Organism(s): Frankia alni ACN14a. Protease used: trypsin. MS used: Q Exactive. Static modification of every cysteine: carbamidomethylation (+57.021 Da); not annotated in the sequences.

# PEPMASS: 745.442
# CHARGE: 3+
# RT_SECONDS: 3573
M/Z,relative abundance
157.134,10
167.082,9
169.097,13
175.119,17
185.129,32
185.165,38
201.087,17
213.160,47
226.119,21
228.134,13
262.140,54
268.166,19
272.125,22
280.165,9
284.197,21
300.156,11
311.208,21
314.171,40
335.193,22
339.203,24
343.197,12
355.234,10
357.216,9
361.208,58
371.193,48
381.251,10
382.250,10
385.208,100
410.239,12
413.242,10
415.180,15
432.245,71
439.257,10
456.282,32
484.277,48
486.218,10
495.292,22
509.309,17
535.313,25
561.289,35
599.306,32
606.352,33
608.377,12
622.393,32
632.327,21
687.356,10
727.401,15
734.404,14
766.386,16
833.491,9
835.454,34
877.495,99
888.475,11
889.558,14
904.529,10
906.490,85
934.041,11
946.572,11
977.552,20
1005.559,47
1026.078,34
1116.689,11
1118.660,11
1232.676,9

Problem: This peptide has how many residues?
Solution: It has 23 residues.

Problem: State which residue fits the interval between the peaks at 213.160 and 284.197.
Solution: Between the peaks lies a gap of 71.037, matching alanine (A), for which the residue mass is 71.037.

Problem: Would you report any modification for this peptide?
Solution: No modification to report.

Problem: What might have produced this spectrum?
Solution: {"IVAPAGIPVALNLVATQASLSTK": "confident, 99%"}

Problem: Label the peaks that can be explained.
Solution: 185.165 [a2], 213.160 [b2], 226.119 [internal-PAG], 268.166 [internal-VAP], 284.197 [b3], 335.193 [y3], 339.203 [internal-VAPA], 381.251 [b4], 495.292 [internal-PVALN], 509.309 [b6], 535.313 [y5], 606.352 [y6], 608.377 [internal-PVALNL], 622.393 [b7], 734.404 [y7], 835.454 [y8], 888.475 [y9-H2O], 889.558 [b10], 906.490 [y9], 1005.559 [y10], 1116.689 [b12], 1232.676 [y12]